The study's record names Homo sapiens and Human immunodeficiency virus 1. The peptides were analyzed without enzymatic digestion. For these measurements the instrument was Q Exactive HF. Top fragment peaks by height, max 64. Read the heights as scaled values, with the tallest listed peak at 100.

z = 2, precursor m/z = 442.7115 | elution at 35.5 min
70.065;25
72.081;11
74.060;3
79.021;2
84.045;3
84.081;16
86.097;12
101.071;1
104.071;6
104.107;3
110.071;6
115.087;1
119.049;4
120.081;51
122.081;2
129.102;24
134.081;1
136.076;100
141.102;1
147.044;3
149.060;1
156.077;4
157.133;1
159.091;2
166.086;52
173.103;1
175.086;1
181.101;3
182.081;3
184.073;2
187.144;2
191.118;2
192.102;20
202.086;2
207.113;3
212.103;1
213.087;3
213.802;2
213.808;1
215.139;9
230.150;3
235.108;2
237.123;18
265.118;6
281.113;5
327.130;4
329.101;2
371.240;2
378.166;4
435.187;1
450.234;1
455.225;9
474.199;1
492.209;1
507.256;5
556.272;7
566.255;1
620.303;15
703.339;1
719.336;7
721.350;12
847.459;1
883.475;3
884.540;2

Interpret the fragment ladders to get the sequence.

At charge 2+, a precursor m/z of 442.7115 gives a neutral mass of 883.408 Da.

y series (read from the C-terminus; start 19.018, water plus a proton):
y1 166.086: +147.068 = F
y2 281.113: +115.027 = D
y3 378.166: +97.053 = P
y4 435.187: +57.021 = G
y5 492.209: +57.022 = G
y6 620.303: +128.094 = K
y7 721.350: +101.047 = T
Remainder from the last y ion to MH+: 163.07 = Y

Start at 1.007 (a proton) and follow the b series from the N-terminus:
b2 265.118: +264.111 = a gap consistent with T + Y
b4 450.234: +185.116 = a gap consistent with G + K
b5 507.256: +57.022 = G
b7 719.336: +212.080 = a gap consistent with D + P
Taking water and the last b ion from MH+ leaves 147.07 = F

Peptide match YTKGGPDF; calc. mass 883.408 Da.

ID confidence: 99%
Peak assignments:
imm. Y	136.076
y1	166.086
imm. F	120.081
imm. P	70.065
a2	237.123
imm. K-NH3	84.081
y6	620.303
y7	721.350
b7	719.336
b2	265.118
y2	281.113
b5	507.256
y3	378.166
int. GGPD	327.130
int. PD	213.087
imm. T	74.060
int. TK	230.150
int. GGP	212.103
y5	492.209
b4	450.234
y5-H2O	474.199
y7-H2O	703.339
y4	435.187